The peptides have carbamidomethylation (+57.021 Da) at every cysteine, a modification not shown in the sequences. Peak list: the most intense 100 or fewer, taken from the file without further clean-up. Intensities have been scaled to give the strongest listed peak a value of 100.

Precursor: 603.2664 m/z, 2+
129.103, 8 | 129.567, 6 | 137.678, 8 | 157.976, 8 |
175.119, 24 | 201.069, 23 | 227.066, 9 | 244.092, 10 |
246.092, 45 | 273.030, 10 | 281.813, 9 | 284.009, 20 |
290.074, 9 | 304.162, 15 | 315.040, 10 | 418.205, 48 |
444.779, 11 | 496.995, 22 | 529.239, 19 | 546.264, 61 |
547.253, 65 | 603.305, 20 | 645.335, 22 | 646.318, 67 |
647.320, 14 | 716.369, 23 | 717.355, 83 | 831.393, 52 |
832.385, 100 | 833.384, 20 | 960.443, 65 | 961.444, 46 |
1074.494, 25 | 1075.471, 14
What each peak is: [(175.119, "y1 +R"), (304.162, "y2 +E"), (418.205, "y3 +N"), (546.264, "y4 +Q"), (645.335, "y5 +V"), (716.369, "y6 +A"), (831.393, "y7 +D"), (960.443, "y8 +Q[Deamidated]"), (1074.494, "y9 +N"), (246.092, "b2 +MN"), (529.239, "y4-NH3"), (244.092, "internal NQ[Deamidated]"), (961.444, "y8 M+1")]
Proposed peptide: MNQ[Deamidated]DAVQNER - likely, 70% / MNQDAVQ[Deamidated]NER - unlikely, 20% / MNQDAVQN[Deamidated]ER - unlikely, 10%
Source protein: Photoreceptor-specific nuclear receptor (NR2E3, Q9Y5X4)
Organism: Homo sapiens

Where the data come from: Species: Homo sapiens. Peptide fragmentation: HCD.